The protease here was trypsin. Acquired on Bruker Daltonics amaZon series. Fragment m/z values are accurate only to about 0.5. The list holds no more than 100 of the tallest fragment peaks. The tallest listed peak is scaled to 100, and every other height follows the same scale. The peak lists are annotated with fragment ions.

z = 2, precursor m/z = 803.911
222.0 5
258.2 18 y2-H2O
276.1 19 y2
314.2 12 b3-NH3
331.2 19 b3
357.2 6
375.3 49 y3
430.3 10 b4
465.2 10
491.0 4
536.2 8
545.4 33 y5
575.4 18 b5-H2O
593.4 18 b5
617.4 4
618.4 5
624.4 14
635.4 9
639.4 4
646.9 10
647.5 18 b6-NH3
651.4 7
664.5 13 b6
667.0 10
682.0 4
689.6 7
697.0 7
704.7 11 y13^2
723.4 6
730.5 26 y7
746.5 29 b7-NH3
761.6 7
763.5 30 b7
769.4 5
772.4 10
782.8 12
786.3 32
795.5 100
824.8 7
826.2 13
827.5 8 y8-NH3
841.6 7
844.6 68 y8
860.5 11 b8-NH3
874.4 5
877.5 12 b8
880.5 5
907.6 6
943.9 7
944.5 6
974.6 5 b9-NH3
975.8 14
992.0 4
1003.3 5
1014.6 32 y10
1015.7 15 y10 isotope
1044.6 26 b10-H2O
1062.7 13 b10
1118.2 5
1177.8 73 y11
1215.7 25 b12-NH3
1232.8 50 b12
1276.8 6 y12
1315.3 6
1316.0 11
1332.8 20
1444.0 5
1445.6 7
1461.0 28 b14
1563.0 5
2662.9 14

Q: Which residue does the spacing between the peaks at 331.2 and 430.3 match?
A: Peak-to-peak difference 99.1; matches valine (V), residue mass 99.1.

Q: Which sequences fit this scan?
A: QAMVYAVNNAGIVEK
Conf.: 0.99